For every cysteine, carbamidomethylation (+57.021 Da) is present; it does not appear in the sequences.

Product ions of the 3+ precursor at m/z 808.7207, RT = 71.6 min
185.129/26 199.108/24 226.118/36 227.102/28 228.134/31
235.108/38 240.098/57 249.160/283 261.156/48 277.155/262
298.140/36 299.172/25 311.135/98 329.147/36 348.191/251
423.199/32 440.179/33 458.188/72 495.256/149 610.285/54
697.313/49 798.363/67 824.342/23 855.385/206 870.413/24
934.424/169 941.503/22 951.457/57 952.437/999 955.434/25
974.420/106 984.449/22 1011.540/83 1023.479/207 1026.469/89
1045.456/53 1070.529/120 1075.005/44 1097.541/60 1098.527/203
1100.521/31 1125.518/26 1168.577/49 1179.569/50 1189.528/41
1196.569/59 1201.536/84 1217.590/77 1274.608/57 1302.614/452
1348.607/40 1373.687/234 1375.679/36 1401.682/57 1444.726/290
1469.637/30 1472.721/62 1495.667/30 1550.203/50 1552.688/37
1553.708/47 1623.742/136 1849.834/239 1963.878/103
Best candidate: no peptide assigned
Neutral mass: 2423.140 Da

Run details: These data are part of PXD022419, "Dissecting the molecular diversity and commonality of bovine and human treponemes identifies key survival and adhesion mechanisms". Conditions of this sample: organism: Treponema phagedenis; material: cell pellet. Digestion: trypsin. The instrument used was Q Exactive.